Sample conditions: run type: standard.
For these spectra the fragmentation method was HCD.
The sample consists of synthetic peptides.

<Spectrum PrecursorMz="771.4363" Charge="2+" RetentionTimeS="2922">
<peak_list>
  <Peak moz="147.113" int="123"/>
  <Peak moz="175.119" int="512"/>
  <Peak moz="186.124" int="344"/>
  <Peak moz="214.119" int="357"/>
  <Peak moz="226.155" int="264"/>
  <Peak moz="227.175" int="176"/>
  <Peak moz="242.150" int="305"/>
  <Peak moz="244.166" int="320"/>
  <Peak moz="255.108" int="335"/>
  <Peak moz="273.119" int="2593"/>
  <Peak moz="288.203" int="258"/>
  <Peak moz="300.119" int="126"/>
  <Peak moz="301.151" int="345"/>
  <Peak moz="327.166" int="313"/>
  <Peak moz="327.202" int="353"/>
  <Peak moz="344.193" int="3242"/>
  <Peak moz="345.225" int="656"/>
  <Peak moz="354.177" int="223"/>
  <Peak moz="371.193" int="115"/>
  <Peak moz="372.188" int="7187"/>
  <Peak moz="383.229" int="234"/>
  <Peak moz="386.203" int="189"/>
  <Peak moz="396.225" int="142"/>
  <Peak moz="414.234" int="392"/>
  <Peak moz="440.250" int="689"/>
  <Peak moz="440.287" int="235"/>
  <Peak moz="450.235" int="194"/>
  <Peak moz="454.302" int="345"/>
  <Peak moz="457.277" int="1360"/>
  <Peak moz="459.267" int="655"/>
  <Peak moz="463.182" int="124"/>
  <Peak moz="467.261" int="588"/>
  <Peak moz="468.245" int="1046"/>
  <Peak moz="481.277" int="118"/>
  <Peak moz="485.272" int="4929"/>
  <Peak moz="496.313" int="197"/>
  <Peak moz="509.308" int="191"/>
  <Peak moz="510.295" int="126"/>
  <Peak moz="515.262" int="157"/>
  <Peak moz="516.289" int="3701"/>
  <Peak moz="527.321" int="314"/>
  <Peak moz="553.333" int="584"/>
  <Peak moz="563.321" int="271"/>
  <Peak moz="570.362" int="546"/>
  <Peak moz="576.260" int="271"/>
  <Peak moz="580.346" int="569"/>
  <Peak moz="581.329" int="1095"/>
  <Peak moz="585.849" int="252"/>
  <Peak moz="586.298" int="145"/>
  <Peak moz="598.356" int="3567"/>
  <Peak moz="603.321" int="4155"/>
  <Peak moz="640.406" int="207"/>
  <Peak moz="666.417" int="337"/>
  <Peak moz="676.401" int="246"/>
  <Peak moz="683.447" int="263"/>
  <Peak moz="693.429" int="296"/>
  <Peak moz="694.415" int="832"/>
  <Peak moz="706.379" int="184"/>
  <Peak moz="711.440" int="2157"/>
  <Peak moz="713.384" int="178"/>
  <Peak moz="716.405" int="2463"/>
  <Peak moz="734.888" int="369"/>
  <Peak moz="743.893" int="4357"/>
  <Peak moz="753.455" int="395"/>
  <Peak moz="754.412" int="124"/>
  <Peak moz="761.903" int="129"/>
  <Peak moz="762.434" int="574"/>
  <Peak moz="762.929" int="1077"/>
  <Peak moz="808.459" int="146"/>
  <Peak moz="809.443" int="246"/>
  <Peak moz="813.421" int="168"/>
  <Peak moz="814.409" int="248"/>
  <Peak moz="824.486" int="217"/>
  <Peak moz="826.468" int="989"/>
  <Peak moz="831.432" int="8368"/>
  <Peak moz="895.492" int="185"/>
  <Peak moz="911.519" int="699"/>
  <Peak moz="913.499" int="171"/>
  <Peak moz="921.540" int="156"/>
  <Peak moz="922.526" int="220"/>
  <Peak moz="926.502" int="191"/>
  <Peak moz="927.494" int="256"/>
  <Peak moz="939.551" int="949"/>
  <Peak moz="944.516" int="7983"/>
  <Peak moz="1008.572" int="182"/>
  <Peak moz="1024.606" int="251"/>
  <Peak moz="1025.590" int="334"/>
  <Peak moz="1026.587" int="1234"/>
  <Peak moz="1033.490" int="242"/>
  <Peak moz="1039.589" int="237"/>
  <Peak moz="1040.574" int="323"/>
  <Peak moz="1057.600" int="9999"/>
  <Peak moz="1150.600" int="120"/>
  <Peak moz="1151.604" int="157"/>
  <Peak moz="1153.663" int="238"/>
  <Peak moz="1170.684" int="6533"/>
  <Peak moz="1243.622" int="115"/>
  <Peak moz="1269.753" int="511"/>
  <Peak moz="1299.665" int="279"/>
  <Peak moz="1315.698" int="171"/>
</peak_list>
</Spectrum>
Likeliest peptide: ASNVILLDLSGNGLR
Probability: 0.99
Not ruled out: none found
Elemental formula: C66H116N20O22 | Theoretical neutral mass: 1540.8573 Da | Explained intensity: 85% | Precursor neutral mass: 1540.858 Da | Order not fixed by the main ion series: A1-N3
Peak annotations: 1057.600 (y10) | 831.432 (y8) | 944.516 (y9) | 372.188 (b4) | 1170.684 (y11) | 485.272 (b5) | 603.321 (y6) | 516.289 (y5) | 598.356 (b6) | 344.193 (a4) | 273.119 (b3) | 716.405 (y7) | 711.440 (b7) | 457.277 (a5) | 1026.587 (b10) | 581.329 (b6-17) | 762.929 (prec-17^2+) | 468.245 (b5-17) | 826.468 (b8) | 939.551 (b9) | 694.415 (b7-17) | 345.225 (y3) | 459.267 (y4) | 467.261 (b5-18) | 762.434 (prec-18^2+) | 580.346 (b6-18) | 570.362 (a6) | 175.119 (y1) | 1269.753 (y12) | 414.234 (internal-SNVI) | 214.119 (internal-NV) | 327.202 (internal-NVI) | 301.151 (internal-SNV) | 186.124 (internal-NV-28) | 255.108 (b3-18) | 1040.574 (y10-17) | 693.429 (b7-18) | 683.447 (a7) | 288.203 (y2) | 927.494 (y9-17) | 585.849 (y11^2+) | 814.409 (y8-17) | 809.443 (b8-17) | 1153.663 (y11-17) | 1039.589 (y10-18) | 440.287 (internal-NVIL) | 354.177 (b4-18) | 922.526 (b9-17) | 926.502 (y9-18) | 1008.572 (b10-18) | 227.175 (internal-IL) | 813.421 (y8-18) | 921.540 (b9-18) | 808.459 (b8-18) | 586.298 (y6-17)